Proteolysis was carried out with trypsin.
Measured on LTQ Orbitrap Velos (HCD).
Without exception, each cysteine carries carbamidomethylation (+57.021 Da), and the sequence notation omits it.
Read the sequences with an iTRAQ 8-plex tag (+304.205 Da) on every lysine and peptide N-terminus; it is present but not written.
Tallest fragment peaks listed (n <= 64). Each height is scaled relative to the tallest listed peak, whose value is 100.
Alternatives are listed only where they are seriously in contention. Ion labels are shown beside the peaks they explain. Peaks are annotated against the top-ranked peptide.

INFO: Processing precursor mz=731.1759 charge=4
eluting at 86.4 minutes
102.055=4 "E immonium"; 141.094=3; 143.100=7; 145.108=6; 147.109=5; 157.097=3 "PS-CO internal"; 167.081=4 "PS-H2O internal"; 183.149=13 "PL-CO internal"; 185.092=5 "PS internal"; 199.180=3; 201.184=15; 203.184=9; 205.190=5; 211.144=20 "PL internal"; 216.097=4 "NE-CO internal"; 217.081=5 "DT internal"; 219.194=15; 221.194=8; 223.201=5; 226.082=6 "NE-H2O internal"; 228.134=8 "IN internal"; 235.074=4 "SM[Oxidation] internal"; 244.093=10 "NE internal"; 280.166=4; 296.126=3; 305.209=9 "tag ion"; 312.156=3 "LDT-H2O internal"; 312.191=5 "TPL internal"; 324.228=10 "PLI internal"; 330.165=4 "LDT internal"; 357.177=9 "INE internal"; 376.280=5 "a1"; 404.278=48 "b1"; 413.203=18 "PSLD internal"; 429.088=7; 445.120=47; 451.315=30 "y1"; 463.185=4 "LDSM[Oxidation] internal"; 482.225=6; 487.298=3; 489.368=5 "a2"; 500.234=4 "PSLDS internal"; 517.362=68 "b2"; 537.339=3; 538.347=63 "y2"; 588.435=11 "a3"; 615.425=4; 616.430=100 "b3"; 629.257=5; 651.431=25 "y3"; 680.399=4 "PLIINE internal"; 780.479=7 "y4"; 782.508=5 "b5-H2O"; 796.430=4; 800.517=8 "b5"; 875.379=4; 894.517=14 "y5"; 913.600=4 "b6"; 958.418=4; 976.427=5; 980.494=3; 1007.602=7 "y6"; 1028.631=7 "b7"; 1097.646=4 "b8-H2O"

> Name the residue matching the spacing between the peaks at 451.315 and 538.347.
They sit 87.032 apart, and that matches serine (S) (residue mass 87.032).

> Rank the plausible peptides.
VLVPSLDSM[Oxidation]LDTPLIINELSK [0.99]

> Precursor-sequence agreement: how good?
Theory gives m/z 731.1737; the error is then +3.0 ppm.

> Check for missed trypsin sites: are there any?
There are none.